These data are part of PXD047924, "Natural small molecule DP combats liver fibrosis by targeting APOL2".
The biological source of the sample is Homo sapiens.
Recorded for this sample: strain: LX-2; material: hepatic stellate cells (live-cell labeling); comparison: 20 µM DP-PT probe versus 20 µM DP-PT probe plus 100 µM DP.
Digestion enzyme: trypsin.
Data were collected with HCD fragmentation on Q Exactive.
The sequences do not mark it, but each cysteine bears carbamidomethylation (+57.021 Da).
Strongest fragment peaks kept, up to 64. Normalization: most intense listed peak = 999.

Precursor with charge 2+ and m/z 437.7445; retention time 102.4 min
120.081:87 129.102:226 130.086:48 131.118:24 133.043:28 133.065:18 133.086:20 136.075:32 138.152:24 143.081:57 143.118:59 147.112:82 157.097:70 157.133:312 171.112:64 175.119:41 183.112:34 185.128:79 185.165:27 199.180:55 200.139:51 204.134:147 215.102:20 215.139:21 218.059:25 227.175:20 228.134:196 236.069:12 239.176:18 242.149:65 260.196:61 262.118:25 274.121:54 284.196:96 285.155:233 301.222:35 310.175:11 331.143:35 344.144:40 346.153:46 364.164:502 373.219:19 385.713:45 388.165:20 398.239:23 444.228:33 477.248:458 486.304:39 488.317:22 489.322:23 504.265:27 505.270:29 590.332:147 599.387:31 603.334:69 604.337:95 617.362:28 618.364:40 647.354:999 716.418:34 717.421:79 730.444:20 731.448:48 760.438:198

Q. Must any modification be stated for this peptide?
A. Yes, namely carbamylation on the N-terminus.

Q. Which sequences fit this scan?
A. (+43.01)-ALGLLCGK (fairly confident, 85%)

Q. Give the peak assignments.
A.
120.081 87 ?
129.102 226 y_1-H2O
130.086 48 y_1-NH3
131.118 24 ?
133.043 28 immonium C(cam)
133.065 18 ?
133.086 20 ?
136.075 32 ?
138.152 24 ?
143.081 57 ?
143.118 59 internal LG-CO
147.112 82 y_1
157.097 70 ?
157.133 312 ?
171.112 64 internal LG
175.119 41 ?
183.112 34 ?
185.128 79 ?
185.165 27 ?
199.180 55 internal LL-CO
200.139 51 a_2
204.134 147 y_2
215.102 20 ?
215.139 21 ?
218.059 25 internal CG
227.175 20 internal LL
228.134 196 b_2
236.069 12 ?
239.176 18 ?
242.149 65 ?
260.196 61 ?
262.118 25 ?
274.121 54 internal LC
284.196 96 internal LGL
285.155 233 b_3
301.222 35 ?
310.175 11 ?
331.143 35 internal LCG
344.144 40 ?
346.153 46 y_3-H2O
364.164 502 y_3
373.219 19 ?
385.713 45 ?
388.165 20 ?
398.239 23 b_4
444.228 33 internal GLLC
477.248 458 y_4
486.304 39 ?
488.317 22 ?
489.322 23 ?
504.265 27 ?
505.270 29 ?
590.332 147 y_5
599.387 31 ?
603.334 69 ?
604.337 95 ?
617.362 28 ?
618.364 40 ?
647.354 999 y_6
716.418 34 ?
717.421 79 ?
730.444 20 ?
731.448 48 ?
760.438 198 y_7

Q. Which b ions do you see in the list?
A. b2, b3 and b4.

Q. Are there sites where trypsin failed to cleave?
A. It has none.

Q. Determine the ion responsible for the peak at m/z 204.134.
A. Peak at m/z 204.134, assigned y_2: the last 2 residues (GK), charge 1+.